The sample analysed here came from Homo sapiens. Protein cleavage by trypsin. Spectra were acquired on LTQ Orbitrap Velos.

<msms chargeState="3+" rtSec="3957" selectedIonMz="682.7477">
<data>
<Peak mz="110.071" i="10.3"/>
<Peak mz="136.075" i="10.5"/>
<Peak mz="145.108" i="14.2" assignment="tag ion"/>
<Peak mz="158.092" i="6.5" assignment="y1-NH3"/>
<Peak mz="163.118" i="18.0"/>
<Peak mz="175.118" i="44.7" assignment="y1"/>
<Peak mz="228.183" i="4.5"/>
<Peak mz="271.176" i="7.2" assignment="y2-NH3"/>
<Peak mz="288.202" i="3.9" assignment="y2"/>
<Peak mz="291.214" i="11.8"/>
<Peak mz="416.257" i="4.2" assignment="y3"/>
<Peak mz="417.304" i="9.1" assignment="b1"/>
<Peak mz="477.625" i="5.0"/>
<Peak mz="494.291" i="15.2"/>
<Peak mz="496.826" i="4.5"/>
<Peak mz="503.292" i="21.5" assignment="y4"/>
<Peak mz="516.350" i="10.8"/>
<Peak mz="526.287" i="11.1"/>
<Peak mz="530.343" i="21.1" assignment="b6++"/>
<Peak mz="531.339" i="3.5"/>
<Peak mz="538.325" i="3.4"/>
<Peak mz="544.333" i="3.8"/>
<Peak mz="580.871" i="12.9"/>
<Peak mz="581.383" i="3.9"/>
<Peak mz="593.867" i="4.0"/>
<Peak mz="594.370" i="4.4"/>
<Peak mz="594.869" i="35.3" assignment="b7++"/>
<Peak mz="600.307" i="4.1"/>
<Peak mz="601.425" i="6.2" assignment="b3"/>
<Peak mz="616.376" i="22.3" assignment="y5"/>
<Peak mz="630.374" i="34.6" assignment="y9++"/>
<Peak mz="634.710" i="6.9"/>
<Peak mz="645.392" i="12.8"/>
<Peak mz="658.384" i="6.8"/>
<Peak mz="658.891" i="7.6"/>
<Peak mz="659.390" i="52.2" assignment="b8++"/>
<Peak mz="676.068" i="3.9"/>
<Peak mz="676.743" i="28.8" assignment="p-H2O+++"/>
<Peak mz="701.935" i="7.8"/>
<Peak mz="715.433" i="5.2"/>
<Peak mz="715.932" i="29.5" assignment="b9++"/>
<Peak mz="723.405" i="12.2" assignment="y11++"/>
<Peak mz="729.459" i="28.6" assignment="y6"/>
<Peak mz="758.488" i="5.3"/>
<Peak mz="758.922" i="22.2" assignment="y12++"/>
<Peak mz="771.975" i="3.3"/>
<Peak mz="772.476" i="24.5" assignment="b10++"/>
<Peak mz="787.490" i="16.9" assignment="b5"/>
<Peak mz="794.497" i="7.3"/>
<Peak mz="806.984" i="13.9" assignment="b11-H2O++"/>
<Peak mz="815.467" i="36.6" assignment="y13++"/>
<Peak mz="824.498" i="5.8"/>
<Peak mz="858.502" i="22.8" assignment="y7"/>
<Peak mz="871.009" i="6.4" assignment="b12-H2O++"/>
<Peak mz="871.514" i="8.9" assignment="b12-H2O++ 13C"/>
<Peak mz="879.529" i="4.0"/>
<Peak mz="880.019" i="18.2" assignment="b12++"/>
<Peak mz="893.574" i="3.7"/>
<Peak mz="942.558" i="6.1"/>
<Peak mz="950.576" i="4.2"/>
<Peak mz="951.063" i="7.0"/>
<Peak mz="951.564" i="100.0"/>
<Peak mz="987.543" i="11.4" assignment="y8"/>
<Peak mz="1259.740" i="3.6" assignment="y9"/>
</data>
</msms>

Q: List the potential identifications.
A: {"(+144.10)-K(+144.10)LAGEK(+144.10)EELLSQIR": "confident, 99%"}

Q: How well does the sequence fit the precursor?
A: m/z (calc) = 682.7476; error = +0.1 ppm.

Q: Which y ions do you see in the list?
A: y1, y2, y3, y4, y5, y6, y7, y8, y9, y11, y12 and y13.